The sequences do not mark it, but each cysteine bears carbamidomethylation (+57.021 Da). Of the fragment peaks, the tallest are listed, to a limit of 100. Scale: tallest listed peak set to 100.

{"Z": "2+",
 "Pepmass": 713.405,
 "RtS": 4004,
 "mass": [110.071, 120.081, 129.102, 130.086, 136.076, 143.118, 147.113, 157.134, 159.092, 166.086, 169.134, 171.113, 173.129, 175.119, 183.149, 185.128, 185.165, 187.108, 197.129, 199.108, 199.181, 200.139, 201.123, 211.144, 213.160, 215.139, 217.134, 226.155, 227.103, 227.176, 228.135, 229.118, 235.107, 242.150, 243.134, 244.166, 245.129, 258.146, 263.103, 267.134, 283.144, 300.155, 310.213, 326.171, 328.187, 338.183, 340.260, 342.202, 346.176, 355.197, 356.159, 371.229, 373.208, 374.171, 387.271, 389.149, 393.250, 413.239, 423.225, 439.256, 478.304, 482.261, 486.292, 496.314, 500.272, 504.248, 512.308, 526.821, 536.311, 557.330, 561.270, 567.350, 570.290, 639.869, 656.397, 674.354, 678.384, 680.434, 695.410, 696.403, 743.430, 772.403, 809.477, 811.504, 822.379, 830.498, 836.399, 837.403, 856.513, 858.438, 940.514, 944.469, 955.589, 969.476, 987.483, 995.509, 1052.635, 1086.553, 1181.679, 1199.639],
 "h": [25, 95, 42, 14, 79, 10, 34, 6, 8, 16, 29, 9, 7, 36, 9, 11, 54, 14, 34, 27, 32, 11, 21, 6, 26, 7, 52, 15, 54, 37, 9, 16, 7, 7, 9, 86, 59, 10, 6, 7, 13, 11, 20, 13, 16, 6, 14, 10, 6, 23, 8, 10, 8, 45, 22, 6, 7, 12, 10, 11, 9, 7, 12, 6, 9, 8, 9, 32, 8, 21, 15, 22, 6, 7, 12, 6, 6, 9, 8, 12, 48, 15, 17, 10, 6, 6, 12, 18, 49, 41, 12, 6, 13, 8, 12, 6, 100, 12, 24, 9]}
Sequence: LLLVEPSLGPEMK
ID confidence: good
PTMs: none | Molecular formula: C65H112N14O19S | Backbone bonds with an ion: 8 of 12 | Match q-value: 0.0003 | Source protein: Carbamoyl phosphate synthase large chain (carB, A0A857DM20) | Protein positions: 892-904 | Observed mass: 1424.795 Da
Annotated peaks: {"129.102": "y1-H2O", "858.438": "y8", "227.176": "b2", "147.113": "y1", "199.181": "a2", "561.270": "y5", "130.086": "y1-NH3", "340.260": "b3", "1086.553": "y10", "987.483": "y9", "1199.639": "y11", "969.476": "y9-H2O", "504.248": "y4", "674.354": "y6"}

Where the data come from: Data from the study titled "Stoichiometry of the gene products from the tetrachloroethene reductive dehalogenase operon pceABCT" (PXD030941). This one is from Dehalobacter restrictus. The protease here was trypsin. Fragmentation: HCD; instrument: Orbitrap Exploris 480.